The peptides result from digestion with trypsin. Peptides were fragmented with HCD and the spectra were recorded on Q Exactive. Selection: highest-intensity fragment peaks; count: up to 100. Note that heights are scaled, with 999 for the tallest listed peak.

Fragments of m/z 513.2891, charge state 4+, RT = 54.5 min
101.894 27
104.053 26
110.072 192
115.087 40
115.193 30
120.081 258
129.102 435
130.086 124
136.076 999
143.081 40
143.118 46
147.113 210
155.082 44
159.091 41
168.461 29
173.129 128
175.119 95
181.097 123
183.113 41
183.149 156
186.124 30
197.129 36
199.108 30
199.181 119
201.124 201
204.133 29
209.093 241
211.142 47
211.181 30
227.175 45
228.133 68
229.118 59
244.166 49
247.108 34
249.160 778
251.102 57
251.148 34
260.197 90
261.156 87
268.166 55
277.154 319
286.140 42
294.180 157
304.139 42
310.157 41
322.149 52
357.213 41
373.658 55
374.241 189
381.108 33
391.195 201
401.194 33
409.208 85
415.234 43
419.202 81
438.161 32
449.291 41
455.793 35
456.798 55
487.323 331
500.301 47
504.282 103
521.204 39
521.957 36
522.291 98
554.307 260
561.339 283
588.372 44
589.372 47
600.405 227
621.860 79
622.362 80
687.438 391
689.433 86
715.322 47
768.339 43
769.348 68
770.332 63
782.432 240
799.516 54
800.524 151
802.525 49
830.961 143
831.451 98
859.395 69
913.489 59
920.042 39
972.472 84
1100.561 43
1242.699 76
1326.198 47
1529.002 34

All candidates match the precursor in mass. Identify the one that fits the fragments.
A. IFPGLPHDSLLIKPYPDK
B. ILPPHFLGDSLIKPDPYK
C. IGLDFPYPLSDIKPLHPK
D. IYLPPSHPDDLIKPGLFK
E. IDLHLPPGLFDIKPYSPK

D fits best. Matched b and y ions stand at 4 for A, 3 for B, 2 for C, 13 for D and 3 for E.

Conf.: secure, 99%
Marked peaks: y1 = 147.113, y2 = 294.180, y3++ = 204.133, y5 = 561.339, y6 = 689.433, y7 = 802.525, y11 = 1242.699, y11++ = 621.860, y14++ = 782.432, y14+++ = 521.957, y15++ = 830.961, y15+++ = 554.307, b2 = 277.154, y1-H2O = 129.102, y1-NH3 = 130.086, a2 = 249.160, int. PG = 155.082, int. LP-CO = 183.149, int. LI-CO = 199.181, int. DL-CO = 201.124, int. LP = 211.142, int. LI = 227.175, int. DL = 229.118, int. PGL = 268.166, int. PSH-H2O = 304.139, int. PSH = 322.149, int. PGLF = 415.234, int. PPSH = 419.202, H immonium = 110.072, F immonium = 120.081, Y immonium = 136.076, y11++ iso1 = 622.362